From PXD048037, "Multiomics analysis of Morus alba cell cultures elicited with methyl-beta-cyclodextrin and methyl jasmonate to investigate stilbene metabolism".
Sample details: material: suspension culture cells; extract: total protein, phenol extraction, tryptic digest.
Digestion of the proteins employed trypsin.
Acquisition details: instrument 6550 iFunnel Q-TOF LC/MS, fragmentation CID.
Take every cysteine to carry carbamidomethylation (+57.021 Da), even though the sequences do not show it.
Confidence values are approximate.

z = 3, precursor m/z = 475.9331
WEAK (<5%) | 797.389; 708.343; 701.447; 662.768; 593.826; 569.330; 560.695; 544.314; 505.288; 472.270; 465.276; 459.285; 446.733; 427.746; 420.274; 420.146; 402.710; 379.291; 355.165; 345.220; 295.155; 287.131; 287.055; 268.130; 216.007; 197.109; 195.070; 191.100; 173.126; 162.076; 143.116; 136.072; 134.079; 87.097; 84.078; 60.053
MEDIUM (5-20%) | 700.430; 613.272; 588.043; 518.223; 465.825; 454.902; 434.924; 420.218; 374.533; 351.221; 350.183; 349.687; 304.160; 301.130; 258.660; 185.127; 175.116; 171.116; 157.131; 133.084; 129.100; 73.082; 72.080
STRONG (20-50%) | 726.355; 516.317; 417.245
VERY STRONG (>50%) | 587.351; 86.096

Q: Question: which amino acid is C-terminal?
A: That is arginine (R).

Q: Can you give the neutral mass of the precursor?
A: 1424.777 Da, from (m/z − 1.00728) × 3.

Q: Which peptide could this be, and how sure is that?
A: YHPTNLLAVIER, probability 0.99

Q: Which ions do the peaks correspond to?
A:
72.080 imm(V)
86.096 imm(L/I)
175.116 y1
185.127 internal-LA
258.660 y4²⁺
287.131 y2-NH3
301.130 b2
304.160 y2
355.165 b6-NH3²⁺
417.245 y3
420.218 b7²⁺
446.733 b8-H2O²⁺
516.317 y4
587.351 y5
613.272 b5
700.430 y6
708.343 b6-H2O
726.355 b6